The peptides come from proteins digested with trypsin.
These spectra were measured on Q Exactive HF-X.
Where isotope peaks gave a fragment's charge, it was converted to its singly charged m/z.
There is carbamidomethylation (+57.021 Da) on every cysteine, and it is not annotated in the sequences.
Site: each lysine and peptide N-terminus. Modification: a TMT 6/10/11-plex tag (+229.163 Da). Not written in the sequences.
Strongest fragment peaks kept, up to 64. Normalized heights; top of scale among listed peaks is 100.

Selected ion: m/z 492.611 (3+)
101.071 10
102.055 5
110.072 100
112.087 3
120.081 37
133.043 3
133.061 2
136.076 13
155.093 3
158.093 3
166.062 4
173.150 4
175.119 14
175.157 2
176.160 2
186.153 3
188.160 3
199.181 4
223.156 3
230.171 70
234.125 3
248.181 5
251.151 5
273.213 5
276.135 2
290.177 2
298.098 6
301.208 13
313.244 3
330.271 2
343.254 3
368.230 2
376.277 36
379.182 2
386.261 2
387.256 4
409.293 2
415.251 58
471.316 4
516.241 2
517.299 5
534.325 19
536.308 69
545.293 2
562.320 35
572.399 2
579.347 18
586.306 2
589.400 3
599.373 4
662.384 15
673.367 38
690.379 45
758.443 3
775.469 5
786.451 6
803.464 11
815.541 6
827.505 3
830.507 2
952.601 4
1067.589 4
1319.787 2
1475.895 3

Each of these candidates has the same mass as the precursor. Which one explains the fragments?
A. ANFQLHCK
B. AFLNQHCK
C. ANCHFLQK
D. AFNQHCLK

A; ANFQLHCK. Totals of matched b and y ions: 9 for A, 5 for B, 3 for C and 5 for D.

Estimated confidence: 99%
Fragment ions: 376.28 y1; 536.31 y2; 673.37 y3; 786.45 y4; 301.21 b1; 415.25 b2; 562.32 b3; 690.38 b4; 803.46 b5; 545.29 b3-NH3; 273.21 a1; 387.26 a2; 534.33 a3; 662.38 a4; 775.47 a5; 223.16 internal-LH-CO; 251.15 internal-LH; 276.14 internal-FQ; 298.10 internal-HC; 101.07 immonium Q; 110.07 immonium H; 120.08 immonium F; 133.04 immonium C(cam); 230.17 cleaved tag